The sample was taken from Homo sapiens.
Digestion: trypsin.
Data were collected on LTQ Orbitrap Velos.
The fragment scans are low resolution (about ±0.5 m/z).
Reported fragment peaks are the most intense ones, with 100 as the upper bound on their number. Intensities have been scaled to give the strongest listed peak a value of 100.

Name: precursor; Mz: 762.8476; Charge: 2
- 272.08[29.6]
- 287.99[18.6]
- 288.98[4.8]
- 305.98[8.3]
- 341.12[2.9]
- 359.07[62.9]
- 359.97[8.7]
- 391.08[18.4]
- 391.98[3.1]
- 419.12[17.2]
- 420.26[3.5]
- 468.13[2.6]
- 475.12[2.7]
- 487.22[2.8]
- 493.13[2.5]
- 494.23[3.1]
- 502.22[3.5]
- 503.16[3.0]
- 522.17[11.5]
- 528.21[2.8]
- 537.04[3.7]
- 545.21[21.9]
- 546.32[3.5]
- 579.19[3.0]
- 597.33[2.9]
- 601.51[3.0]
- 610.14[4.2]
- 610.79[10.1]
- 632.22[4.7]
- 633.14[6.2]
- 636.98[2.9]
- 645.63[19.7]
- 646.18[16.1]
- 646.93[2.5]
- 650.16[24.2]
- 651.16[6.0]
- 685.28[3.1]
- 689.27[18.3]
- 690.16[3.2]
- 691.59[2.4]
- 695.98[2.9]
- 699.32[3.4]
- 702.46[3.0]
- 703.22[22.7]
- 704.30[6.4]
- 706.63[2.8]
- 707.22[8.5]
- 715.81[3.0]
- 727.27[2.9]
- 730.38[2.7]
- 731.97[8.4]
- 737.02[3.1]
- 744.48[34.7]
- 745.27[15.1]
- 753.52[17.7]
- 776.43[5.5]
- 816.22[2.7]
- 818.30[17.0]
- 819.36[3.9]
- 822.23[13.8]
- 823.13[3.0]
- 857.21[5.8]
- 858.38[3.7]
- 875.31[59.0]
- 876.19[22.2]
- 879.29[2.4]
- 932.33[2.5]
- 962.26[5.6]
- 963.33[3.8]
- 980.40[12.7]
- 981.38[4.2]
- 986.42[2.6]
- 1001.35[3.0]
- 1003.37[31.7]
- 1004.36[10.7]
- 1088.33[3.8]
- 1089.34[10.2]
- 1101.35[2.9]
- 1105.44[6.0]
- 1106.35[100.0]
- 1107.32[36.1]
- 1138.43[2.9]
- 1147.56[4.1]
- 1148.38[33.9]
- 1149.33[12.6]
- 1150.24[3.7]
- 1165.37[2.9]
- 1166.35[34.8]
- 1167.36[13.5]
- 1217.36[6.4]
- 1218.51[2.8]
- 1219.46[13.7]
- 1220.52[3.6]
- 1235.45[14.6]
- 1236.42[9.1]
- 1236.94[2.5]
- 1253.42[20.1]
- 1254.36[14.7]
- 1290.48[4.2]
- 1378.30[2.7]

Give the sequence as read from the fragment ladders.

Precursor m/z 762.8476, charge 2+, neutral mass 1523.681 Da.

y ions in order from the C-terminus, measured from water plus a proton (19.018):
y2 272.08: +253.06 = maybe P + R; order not shown
y3 359.07: +86.99 = S
y4 545.21: +186.14 = W
y5 646.18: +100.97 = T
y6 703.22: +57.04 = G
y7 818.30: +115.08 = D
y8 875.31: +57.01 = G
y9 1003.37: +128.06 = K/Q
y10 1106.35: +102.98 = C
y11 1219.46: +113.11 = L/I
y12 1290.48: +71.02 = A
From the final y ion to the full peptide (MH+): 234.21 = residues left unassigned

Beginning at a proton (1.007), read the b ions from the N-terminus:
b(n) 305.98: +304.97 = residues left unassigned
b(n) 419.12: +113.14 = L/I
b(n) 522.17: +103.05 = C
b(n) 650.16: +127.99 = K/Q
b(n) 707.22: +57.06 = G
b(n) 822.23: +115.01 = D
b(n) 879.29: +57.06 = G
b(n) 980.40: +101.11 = T
b(n) 1166.35: +185.95 = W
b(n) 1253.42: +87.07 = S
Beyond the last b ion, up to the whole peptide (MH+, less water): 253.26 = maybe P + R; order not shown

Together the steps give (234.21 Da)ALC(K/Q)GDGTWS(253.06 Da), with each open stretch written as its mass. Mass does not tell L from I, so L stands for either.

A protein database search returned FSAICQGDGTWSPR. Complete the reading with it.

- FS: calculated 234.100, observed 234.21
- PR: calculated 253.154, observed 253.06
The peptide's calculated mass is 1523.683 Da.

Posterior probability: 99%
Ion assignments: {"y(2)": 272.08, "y(3)": 359.07, "y(4)": 545.21, "y(5)": 646.18, "y(6)": 703.22, "y(7)": 818.30, "y(8)": 875.31, "y(9)": 1003.37, "y(10)": 1106.35, "y(11)": 1219.46, "y(11)++": 610.14, "y(12)": 1290.48, "y(12)++": 645.63, "b(3)": 305.98, "b(4)": 419.12, "b(5)": 522.17, "b(6)": 650.16, "b(7)": 707.22, "b(8)": 822.23, "b(9)": 879.29, "b(10)": 980.40, "b(11)": 1166.35, "b(12)": 1253.42, "y(3)-H2O": 341.12, "y(4)-NH3": 528.21, "y(6)-H2O": 685.28, "y(8)-H2O": 857.21, "y(9)-NH3": 986.42, "y(10)-H2O": 1088.33, "y(10)-NH3": 1089.34, "b(3)-H2O": 287.99, "b(6)-H2O": 632.22, "b(6)-NH3": 633.14, "b(10)-H2O": 962.26, "b(11)-H2O": 1148.38, "b(12)-H2O": 1235.45, "a(4)": 391.08, "a(5)": 494.23, "a(11)": 1138.43, "y(13)++ or b(7)-H2O": 689.27, "y(3) 13C": 359.97, "b(4) 13C": 420.26, "y(4) 13C": 546.32, "b(6) 13C": 651.16, "y(6) 13C": 704.30, "y(7) 13C": 819.36, "b(8) 13C": 823.13, "y(8)-H2O 13C": 858.38, "y(8) 13C": 876.19, "b(10) 13C": 981.38, "y(9) 13C": 1004.36, "y(10) 13C": 1107.32, "b(11) 13C": 1167.36, "y(11) 13C": 1220.52, "b(12) 13C": 1254.36}